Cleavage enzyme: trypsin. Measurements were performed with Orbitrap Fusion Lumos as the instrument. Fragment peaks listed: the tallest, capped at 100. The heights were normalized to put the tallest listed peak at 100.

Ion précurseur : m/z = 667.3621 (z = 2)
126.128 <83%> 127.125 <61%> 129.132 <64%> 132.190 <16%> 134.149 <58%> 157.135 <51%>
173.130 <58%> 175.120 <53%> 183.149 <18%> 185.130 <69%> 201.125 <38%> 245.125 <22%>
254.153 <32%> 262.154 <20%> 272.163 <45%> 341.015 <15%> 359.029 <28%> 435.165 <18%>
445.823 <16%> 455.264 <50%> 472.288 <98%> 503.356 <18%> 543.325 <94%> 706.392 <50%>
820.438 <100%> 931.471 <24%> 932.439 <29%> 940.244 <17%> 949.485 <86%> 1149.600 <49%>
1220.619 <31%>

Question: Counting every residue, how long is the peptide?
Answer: 12 amino acid residues.

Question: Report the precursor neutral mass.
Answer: It is 1332.710 Da, since (m/z − 1.00728) × 2 gives that value.

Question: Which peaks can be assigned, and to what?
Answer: 157.14 [a2], 173.13 [int. SL-CO], 175.12 [y1], 185.13 [b2], 201.13 [int. SL], 245.13 [y2-NH3], 254.15 [b3-H2O], 262.15 [y2], 272.16 [b3], 455.26 [y4-NH3], 472.29 [y4], 543.33 [y5], 706.39 [y6], 820.44 [y7], 931.47 [y8-H2O], 949.49 [y8], 1149.60 [y10]

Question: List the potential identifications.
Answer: IASLENYAPLSR
P(correct): 0.99